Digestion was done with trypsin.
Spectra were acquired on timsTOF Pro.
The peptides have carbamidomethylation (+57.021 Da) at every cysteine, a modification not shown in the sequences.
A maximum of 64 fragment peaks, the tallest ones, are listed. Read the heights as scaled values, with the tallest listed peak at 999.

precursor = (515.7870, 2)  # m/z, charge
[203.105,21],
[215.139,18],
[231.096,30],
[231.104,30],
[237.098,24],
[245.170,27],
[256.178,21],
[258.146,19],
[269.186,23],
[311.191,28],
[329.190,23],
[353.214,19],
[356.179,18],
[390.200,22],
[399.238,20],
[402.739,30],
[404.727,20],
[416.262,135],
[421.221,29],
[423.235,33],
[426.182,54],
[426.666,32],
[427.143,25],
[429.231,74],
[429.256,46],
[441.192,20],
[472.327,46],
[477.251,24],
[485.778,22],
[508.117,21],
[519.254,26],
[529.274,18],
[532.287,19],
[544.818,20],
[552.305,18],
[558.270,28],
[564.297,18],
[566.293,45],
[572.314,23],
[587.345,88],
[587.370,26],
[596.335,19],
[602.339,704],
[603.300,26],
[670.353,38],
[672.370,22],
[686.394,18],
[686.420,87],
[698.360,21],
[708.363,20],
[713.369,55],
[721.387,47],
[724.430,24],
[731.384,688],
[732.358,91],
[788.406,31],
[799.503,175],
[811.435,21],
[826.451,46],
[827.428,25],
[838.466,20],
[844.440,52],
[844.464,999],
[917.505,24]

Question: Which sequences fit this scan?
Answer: SVLEWQLR [near certain, 99%]

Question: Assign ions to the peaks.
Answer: 416.262 (y3) | 602.339 (y4) | 731.384 (y5) | 844.464 (y6) | 429.231 (b4) | 399.238 (y3-NH3) | 713.369 (y5-H2O) | 826.451 (y6-H2O) | 827.428 (y6-NH3)

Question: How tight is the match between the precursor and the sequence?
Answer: m/z calculated: 515.7876. Resulting error: -1.2 ppm.

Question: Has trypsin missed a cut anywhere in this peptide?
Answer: Count: 0.

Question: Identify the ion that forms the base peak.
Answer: Ion: y6. m/z: 844.464. Corresponds to the last 6 residues (LEWQLR), charge 1+.

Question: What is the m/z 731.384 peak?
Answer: What appears at m/z 731.384 is y5, namely the last 5 residues (EWQLR), charge 1+.